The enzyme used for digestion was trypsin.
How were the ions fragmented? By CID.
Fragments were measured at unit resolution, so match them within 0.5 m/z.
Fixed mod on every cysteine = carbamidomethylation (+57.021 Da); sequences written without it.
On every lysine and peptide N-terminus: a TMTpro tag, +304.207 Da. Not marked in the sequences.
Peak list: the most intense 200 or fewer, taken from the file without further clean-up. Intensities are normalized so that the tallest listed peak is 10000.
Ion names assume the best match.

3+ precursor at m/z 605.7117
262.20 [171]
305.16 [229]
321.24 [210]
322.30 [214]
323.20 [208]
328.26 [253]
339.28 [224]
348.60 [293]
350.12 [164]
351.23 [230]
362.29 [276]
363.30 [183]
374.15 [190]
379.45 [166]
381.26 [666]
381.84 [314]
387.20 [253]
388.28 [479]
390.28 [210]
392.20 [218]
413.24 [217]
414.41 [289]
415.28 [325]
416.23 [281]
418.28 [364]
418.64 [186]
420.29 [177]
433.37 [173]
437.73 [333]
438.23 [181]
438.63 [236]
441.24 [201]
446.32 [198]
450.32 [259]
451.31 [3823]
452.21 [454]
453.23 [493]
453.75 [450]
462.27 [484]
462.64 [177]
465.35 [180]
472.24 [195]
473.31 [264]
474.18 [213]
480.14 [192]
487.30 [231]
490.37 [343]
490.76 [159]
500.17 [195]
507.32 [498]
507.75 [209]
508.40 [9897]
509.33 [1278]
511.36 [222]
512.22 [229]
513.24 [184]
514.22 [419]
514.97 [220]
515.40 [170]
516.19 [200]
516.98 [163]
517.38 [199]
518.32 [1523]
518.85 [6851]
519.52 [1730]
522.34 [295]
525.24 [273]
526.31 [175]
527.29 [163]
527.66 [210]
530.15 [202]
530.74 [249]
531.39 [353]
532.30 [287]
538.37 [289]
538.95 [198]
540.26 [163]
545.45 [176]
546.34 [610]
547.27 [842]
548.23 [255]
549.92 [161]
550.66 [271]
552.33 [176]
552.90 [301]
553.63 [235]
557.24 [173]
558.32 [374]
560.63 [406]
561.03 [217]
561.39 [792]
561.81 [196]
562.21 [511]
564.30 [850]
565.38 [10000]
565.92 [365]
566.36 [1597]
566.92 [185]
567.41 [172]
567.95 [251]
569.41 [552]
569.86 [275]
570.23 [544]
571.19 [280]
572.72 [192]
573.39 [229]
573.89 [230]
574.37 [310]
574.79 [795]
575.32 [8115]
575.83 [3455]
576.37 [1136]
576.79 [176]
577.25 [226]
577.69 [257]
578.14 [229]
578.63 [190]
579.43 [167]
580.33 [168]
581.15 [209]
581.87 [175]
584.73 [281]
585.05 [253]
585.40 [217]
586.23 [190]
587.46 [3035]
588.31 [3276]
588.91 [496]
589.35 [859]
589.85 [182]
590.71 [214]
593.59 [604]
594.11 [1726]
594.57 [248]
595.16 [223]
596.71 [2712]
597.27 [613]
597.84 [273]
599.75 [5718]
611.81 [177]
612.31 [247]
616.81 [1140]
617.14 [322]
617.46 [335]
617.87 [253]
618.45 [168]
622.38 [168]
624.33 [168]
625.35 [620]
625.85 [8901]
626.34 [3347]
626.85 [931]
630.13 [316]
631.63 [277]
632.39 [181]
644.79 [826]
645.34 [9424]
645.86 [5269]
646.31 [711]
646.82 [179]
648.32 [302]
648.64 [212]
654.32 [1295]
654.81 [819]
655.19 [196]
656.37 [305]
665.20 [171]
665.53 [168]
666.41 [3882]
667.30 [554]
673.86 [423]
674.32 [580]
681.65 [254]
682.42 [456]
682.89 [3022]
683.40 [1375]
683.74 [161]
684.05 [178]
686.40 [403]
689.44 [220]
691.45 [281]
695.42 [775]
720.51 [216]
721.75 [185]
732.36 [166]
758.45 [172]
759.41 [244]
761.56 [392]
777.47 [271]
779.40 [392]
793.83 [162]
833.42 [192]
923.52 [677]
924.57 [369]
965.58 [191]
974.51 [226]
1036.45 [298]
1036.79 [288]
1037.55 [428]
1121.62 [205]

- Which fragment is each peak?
  * 418.28 = b1
* 451.31 = y1
* 452.21 = y1 isotope
* 508.40 = y2
* 509.33 = y2 isotope
* 518.85 = b7++
* 531.39 = b2
* 547.27 = y3-H2O
* 548.23 = y3-H2O isotope
* 564.30 = y8++
* 565.38 = y3
* 575.32 = b8++
* 616.81 = b9-H2O++
* 625.85 = b9++
* 645.34 = b10-H2O++
* 654.32 = b10++
* 666.41 = y4
* 667.30 = y4 isotope
* 682.89 = b11++
* 689.44 = b4
* 923.52 = b6
* 924.57 = b6 isotope

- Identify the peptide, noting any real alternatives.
  LLSASFLLTGGK - very strong, 99%